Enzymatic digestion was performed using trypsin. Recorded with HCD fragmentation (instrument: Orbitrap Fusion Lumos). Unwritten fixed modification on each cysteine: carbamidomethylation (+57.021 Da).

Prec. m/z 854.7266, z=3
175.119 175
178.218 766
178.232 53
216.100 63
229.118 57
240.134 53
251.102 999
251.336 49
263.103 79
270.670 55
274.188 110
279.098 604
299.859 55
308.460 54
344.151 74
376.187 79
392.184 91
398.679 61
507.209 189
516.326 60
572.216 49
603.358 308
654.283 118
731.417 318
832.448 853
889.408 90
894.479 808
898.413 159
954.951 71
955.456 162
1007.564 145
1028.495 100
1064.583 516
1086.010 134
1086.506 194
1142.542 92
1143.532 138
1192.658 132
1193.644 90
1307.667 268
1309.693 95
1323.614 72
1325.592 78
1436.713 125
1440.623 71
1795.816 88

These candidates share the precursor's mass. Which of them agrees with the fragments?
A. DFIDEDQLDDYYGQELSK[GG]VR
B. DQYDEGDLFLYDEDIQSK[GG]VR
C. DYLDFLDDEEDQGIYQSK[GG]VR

C; DYLDFLDDEEDQGIYQSK[GG]VR.

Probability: 99%
Peak annotations: y1 = 175.119, int. QS = 216.100, int. LD = 229.118, a2 = 251.102, int. DF = 263.103, y2 = 274.188, b2 = 279.098, int. LDF = 376.187, b3 = 392.184, b4 = 507.209, y3 = 516.326, y4 = 603.358, b5 = 654.283, y5 = 731.417, y14-H2O^2 = 889.408, y6 = 894.479, y14^2 = 898.413, y15^2 = 954.951, y7 = 1007.564, y16^2 = 1028.495, y8 = 1064.583, y17^2 = 1086.010, y17^2 M+1 = 1086.506, y18^2 = 1142.542, y9 = 1192.658, y10 = 1307.667, y11 = 1436.713, y14 = 1795.816